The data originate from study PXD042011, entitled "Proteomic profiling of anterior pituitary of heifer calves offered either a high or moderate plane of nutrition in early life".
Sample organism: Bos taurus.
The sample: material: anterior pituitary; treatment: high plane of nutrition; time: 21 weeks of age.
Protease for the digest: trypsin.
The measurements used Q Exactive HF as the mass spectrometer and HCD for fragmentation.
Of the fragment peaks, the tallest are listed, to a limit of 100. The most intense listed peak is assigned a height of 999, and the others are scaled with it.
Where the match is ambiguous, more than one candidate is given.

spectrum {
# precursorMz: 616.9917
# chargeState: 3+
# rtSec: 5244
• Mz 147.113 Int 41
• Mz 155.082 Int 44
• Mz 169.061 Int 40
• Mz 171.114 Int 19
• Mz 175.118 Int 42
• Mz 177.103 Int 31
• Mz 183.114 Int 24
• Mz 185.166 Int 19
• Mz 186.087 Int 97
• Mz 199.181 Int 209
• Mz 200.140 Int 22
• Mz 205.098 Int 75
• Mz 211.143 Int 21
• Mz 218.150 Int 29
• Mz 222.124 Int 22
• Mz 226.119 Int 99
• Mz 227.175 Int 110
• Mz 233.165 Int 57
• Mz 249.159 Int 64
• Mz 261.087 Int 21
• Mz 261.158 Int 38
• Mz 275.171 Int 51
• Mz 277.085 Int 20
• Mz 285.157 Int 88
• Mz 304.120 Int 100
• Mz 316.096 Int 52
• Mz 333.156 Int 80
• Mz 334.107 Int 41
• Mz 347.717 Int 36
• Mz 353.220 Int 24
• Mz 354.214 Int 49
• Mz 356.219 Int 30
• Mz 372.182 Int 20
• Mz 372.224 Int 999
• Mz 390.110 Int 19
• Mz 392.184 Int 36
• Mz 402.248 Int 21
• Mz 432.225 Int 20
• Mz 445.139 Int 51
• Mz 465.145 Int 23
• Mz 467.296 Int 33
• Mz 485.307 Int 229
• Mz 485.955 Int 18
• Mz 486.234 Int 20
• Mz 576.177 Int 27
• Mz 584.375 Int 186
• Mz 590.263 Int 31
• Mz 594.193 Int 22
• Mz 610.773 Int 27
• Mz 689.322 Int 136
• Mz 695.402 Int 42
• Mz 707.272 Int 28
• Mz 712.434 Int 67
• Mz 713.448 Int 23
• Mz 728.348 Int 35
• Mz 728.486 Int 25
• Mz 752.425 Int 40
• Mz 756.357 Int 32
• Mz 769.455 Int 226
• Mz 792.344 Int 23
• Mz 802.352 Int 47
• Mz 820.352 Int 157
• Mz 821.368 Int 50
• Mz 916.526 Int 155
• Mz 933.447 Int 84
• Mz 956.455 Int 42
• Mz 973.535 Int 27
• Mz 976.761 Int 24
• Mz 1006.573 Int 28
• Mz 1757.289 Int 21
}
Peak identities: 147.113 (y1 +K), 218.150 (y2 +A), 275.171 (y3 +G), 372.224 (y4 +P), 485.307 (y5 +I), 584.375 (y6 +V), 712.434 (y7 +Q), 769.455 (y8 +G), 916.526 (y9 +F), 227.175 (b2 +LL), 356.219 (b3 +E), 689.322 (b6 +GM[+15.9949]E), 820.352 (b7 +M), 933.447 (b8 +I), 200.140 (y2-H2O), 354.214 (y4-H2O), 695.402 (y7-NH3), 752.425 (y8-NH3), 756.357 (b7-CH4SO), 802.352 (b7-H2O), 199.181 (a2), 155.082 (int. PG), 177.103 (int. FG-CO), 186.087 (int. GQ), 205.098 (int. FG), 211.143 (int. IP), 226.119 (int. PGA), 233.165 (int. IF-CO), 261.158 (int. IF), 277.085 (int. M[+15.9949]E), 285.157 (int. GQV), 316.096 (int. EGM[+15.9949]-H2O), 333.156 (int. FGQ), 334.107 (int. EGM[+15.9949]), 432.225 (int. FGQV), 465.145 (int. GM[+15.9949]EM)
First choice: LLEGM[+15.9949]EMIFGQVIPGAK
P(correct): 95%
Other possibilities: LLEGMEM[+15.9949]IFGQVIPGAK (confidence 5%)
Modifications: oxidation on M5
Theoretical neutral mass: 1847.9525 Da
Error: +0.4 ppm
Bond coverage: 13 of 16
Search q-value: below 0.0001
Measured neutral mass: 1847.953 Da
Order not shown by the fragments: G4-E6